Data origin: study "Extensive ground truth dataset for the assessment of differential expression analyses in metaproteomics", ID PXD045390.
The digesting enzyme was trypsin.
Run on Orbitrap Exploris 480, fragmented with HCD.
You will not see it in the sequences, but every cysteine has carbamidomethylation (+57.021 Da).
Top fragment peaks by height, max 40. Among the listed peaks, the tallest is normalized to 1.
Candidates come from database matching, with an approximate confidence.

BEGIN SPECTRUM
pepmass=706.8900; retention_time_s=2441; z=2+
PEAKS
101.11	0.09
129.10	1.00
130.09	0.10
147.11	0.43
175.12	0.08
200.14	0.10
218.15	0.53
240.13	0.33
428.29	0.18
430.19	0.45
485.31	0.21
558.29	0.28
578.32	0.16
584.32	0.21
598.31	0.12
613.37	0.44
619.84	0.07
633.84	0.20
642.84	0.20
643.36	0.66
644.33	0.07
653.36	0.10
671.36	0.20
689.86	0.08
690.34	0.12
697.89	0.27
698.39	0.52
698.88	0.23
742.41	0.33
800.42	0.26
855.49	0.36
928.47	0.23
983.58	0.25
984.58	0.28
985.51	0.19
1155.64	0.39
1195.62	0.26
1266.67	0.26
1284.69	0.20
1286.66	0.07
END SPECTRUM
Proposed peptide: KEGDKLEGAGPLAK [secure, 99%]
Molecular formula: C61H105N17O21 | Precursor mass error: -1.2 ppm | Precursor neutral mass: 1411.765 Da | Order taken from the database: G3-D4, G8-A9, P11-L12
Annotated peaks: a1 = 101.11; y1-H2O = 129.10; y1-NH3 = 130.09; y1 = 147.11; y2-H2O = 200.14; y2 = 218.15; b2-H2O = 240.13; y4 = 428.29; b4 = 430.19; y5 = 485.31; b5 = 558.29; y12++ = 578.32; b12++ = 598.31; y7 = 613.37; b13++ = 633.84; y13++ = 642.84; b6-H2O = 653.36; b6 = 671.36; p-H2O++ = 697.89; p-NH3++ = 698.39; y8 = 742.41; b7 = 800.42; y9 = 855.49; b9 = 928.47; y10 = 983.58; y10 13C = 984.58; b10 = 985.51; y12 = 1155.64; b12 = 1195.62; b13 = 1266.67; y13 = 1284.69